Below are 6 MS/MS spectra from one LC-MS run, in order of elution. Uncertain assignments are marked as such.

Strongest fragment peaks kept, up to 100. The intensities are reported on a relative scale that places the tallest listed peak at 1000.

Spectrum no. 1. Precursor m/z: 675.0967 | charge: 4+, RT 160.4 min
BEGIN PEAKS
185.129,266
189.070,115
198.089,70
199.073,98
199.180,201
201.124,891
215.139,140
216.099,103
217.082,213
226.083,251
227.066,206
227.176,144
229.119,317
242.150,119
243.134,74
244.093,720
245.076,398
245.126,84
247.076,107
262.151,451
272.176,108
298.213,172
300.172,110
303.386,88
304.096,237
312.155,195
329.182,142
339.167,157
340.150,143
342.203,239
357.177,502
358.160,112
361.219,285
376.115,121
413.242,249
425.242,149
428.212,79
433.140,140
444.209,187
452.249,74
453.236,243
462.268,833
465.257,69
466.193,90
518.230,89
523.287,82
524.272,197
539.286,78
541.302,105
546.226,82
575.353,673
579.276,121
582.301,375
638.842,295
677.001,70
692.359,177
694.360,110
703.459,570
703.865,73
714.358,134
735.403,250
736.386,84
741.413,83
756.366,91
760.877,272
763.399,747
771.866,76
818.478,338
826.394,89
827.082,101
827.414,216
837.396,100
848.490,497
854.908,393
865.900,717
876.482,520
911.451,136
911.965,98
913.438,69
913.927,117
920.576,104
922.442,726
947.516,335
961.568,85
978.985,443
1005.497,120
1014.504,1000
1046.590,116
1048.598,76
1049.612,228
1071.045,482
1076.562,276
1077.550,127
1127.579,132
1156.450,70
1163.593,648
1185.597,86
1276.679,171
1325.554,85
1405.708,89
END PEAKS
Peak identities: no assignments
Top candidate: unidentified

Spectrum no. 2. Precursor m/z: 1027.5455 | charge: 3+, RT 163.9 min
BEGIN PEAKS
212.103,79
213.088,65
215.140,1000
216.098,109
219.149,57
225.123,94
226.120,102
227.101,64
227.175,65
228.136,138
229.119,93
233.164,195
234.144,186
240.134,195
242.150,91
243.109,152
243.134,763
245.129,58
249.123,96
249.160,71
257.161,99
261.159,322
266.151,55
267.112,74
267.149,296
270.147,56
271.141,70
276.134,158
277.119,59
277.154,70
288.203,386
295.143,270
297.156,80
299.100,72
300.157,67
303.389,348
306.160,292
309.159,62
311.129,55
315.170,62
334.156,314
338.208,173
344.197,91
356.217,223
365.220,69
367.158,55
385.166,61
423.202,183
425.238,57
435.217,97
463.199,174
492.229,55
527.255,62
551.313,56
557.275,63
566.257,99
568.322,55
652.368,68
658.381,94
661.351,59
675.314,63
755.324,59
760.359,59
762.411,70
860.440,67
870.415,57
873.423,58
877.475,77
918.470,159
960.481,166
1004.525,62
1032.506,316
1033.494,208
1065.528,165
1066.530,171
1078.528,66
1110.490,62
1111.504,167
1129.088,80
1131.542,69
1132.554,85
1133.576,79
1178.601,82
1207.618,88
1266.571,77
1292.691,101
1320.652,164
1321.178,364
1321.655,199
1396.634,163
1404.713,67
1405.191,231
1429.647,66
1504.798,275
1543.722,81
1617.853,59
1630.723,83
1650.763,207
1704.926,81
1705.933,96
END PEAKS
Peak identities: 551.313 [y4], 652.368 [y5 +T], 918.470 [y7 +HE], 1065.528 [y8 +F], 1178.601 [y9 +L], 1504.798 [y13], 1704.926 [y15 +SI], 243.134 [b2 +EI], 356.217 [b3 +L], 1321.178 [b24 2+], 257.161 [y2-H2O], 225.123 [b2-H2O], 338.208 [b3-H2O], 215.140 [a2], 527.255 [LFHE internal], 1066.530 [y8 isotope], 1705.933 [y15 isotope]
Top candidate: EILFTVDNSINQSIGGVILFHETLYQK as its M+2 isotope
Probability correct: 50%
Other possibilities: EILFTVDN(deam)SINQSIGGVILFHETLYQK as its M+1 isotope - 25%; EILFTVDNSIN(deam)QSIGGVILFHETLYQK as its M+1 isotope - 15%; anything else - 10%

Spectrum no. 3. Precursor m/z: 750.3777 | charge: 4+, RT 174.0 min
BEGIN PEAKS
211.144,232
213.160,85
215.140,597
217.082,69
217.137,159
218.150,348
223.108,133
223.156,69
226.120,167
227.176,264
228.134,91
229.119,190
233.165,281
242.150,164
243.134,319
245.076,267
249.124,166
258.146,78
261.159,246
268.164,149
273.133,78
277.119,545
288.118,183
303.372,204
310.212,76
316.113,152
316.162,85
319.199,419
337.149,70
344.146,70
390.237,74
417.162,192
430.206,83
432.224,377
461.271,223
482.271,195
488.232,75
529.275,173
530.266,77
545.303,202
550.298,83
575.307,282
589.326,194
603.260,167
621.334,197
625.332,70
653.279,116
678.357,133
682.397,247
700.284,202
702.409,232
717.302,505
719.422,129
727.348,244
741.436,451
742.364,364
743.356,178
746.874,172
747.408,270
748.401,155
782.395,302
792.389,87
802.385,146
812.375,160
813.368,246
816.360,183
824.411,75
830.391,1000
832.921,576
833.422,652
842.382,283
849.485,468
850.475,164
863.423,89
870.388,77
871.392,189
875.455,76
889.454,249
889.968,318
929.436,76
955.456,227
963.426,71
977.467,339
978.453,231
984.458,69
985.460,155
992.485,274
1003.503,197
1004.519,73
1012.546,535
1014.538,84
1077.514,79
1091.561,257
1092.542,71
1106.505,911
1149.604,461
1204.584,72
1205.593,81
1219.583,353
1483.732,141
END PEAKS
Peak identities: 218.150 [y2 +AK], 319.199 [y3 +T], 390.237 [y4 +A], 461.271 [y5 +A], 589.326 [y6 +Q], 702.409 [y7 +L], 849.485 [y8 +F], 1012.546 [y9 +Y], 1149.604 [y10 +H], 575.307 [y10 2+], 746.874 [y13 2+ +DEV], 782.395 [y14 2+ +A], 832.921 [y15 2+ +T], 889.454 [y16 2+ +I], 603.260 [b5], 717.302 [b6 +N], 830.391 [b7 +L], 977.467 [b8 +F], 1106.505 [b9 +E], 1219.583 [b10 +I], 1204.584 [b20 2+], 824.411 [y15-NH3 2+], 700.284 [b6-NH3], 812.375 [b7-H2O], 813.368 [b7-NH3], 984.458 [b17-NH3 2+], 288.118 [TAD internal], 316.113 [ADE internal], 344.146 [DEV internal], 417.162 [TADE internal], 833.422 [y15 2+ isotope]
Top candidate: KSEEENLFEIITADEVHYFLQAATAK as its M+2 isotope
Probability correct: 99%
PTMs: none | Elemental formula: C135H206N32O45 | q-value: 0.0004

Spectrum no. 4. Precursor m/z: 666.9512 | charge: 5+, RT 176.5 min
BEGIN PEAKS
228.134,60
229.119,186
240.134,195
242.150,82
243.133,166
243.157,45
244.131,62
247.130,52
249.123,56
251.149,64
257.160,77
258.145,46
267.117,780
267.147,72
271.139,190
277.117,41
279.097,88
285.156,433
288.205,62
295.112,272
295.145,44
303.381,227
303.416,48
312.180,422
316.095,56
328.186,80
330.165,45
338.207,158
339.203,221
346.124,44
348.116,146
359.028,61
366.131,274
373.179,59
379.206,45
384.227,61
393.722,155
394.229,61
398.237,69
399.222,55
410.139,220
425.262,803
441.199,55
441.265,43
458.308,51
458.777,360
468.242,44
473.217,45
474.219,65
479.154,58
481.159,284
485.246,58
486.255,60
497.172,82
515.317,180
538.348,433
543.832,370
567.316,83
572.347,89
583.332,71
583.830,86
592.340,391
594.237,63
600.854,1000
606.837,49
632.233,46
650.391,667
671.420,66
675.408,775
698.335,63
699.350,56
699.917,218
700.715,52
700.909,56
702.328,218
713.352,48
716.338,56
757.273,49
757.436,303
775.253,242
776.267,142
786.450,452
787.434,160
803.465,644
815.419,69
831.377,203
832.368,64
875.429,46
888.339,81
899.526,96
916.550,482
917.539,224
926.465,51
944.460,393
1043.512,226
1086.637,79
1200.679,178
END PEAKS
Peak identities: 312.180 [y2 +HR], 425.262 [y3 +L], 538.348 [y4 +I], 675.408 [y5 +H], 338.207 [y5 2+], 803.465 [y6 +Q], 916.550 [y7 +L], 458.777 [y7 2+], 515.317 [y8 2+ +L], 543.832 [y9 2+ +G], 600.854 [y10 2+ +N], 650.391 [y11 2+ +V], 699.917 [y12 2+ +V], 757.436 [y13 2+ +D], 700.715 [y18 3+], 295.112 [b2 +YM], 410.139 [b3 +D], 497.172 [b4 +S], 775.253 [b6 +YD], 888.339 [b7 +I], 786.450 [y6-NH3], 393.722 [y6-NH3 2+], 899.526 [y7-NH3], 592.340 [y10-NH3 2+], 479.154 [b4-H2O], 267.117 [a2], 229.119 [DI internal], 240.134 [EK-H2O internal], 242.150 [LQ internal], 243.133 [LE internal], 244.131 [KD internal], 251.149 [HI internal], 258.145 [EK internal], 271.139 [VNG internal], 279.097 [YD internal], 285.156 [NGL internal], 328.186 [DIV internal], 330.165 [TLD internal], 346.124 [DET internal], 366.131 [DSY internal], 384.227 [VNGL internal], 474.219 [KDET internal], 481.159 [DSYD internal], 486.255 [LEKD internal]
Top candidate: YMDSYDIVLEKDETLDVVNGLLQHILHR as its M+2 isotope
Probability correct: 99%
PTMs: none | Elemental formula: C148H234N38O47S | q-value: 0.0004

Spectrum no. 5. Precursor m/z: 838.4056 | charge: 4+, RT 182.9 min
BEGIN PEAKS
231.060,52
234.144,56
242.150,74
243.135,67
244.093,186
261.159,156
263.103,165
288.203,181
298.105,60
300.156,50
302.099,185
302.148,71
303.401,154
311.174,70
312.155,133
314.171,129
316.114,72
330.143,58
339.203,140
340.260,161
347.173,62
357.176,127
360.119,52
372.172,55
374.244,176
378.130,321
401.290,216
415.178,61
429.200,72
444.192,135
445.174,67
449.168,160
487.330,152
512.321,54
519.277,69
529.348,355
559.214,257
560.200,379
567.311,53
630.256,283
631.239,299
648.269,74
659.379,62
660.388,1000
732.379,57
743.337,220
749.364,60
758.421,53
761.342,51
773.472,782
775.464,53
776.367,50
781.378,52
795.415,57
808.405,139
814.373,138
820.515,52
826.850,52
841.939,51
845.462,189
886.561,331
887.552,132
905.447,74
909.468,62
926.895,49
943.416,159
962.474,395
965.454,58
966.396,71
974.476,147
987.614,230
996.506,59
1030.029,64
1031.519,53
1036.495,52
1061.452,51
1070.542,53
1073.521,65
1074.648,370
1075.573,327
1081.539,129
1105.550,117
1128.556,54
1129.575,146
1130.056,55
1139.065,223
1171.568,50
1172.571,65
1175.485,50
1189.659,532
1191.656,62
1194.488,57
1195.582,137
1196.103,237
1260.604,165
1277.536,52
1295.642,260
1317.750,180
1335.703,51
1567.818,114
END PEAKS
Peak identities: 288.203 [y2 +LR], 401.290 [y3 +L], 529.348 [y4 +Q], 660.388 [y5 +M], 773.472 [y6 +I], 886.561 [y7 +L], 987.614 [y8 +T], 1074.648 [y9 +S], 1189.659 [y10 +D], 1317.750 [y11 +K], 659.379 [y11 2+], 841.939 [y14 2+ +DSY], 974.476 [y16 2+ +NE(na)], 1081.539 [y18 2+ +TL], 1139.065 [y19 2+ +D], 1195.582 [y20 2+ +L], 1295.642 [y22 2+ +AE], 347.173 [b3 +QAF], 648.269 [b6 +DDA], 761.342 [b7 +I], 512.321 [y4-NH3], 965.454 [y16-H2O 2+], 1130.056 [y19-H2O 2+], 330.143 [b3-NH3], 444.192 [b4-H2O], 445.174 [b4-NH3], 559.214 [b5-H2O], 560.200 [b5-NH3], 630.256 [b6-H2O], 631.239 [b6-NH3], 743.337 [b7-H2O], 814.373 [b8-H2O], 943.416 [b9-H2O], 231.060 [DD internal], 242.150 [QL internal], 243.135 [EL internal], 263.103 [FD internal], 300.156 [DAI internal], 302.099 [DDA internal], 314.171 [IAE internal], 378.130 [FDD internal], 429.200 [AELD internal], 449.168 [AFDD internal]
Top candidate: QAFDDAIAELDTLNEDSYKDSTLIMQLLR, carrying a sodium ion in place of a proton (+21.982 Da) at an undetermined site
Probability correct: 90%

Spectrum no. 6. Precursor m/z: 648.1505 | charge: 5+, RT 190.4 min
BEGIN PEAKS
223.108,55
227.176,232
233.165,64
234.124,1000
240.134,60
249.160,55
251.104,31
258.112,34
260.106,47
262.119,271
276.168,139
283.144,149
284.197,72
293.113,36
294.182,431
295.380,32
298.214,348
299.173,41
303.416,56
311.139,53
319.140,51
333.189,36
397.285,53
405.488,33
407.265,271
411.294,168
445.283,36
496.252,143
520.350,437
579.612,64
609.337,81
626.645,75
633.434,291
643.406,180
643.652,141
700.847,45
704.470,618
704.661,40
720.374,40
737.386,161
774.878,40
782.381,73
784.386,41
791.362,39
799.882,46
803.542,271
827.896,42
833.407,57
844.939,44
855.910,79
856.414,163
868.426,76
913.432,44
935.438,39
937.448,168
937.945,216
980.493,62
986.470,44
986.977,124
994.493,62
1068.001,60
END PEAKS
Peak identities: 294.182 [y2 +FK], 407.265 [y3 +L], 520.350 [y4 +L], 633.434 [y5 +I], 704.470 [y6 +A], 803.542 [y7 +V], 262.119 [b2 +NF], 319.140 [b3 +G], 986.470 [b16 2+], 1068.001 [b17 2+ +Y], 868.426 [b22 3+], 234.124 [a2], 223.108 [SY-CO internal], 227.176 [IL internal], 251.104 [SY internal], 283.144 [YF-CO internal], 284.197 [VAI internal], 298.214 [AIL internal], 299.173 [LGQ internal], 311.139 [YF internal], 397.285 [VAIL internal], 411.294 [AILL internal], 496.252 [HETK internal], 986.977 [b16 2+ isotope]
Top candidate: NFGSYVTHETKHFIYFYLGQVAILLFK as its M+1 isotope
Probability correct: 85%
Other possibilities: anything else - 15%
PTMs: none | Elemental formula: C159H227N35O38 | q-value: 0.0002

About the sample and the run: Sample organism: Felis catus. Sample details: material: brain tissue; health: healthy. Proteins were cut into peptides with trypsin. MS/MS on Q Exactive HF, fragmentation by HCD.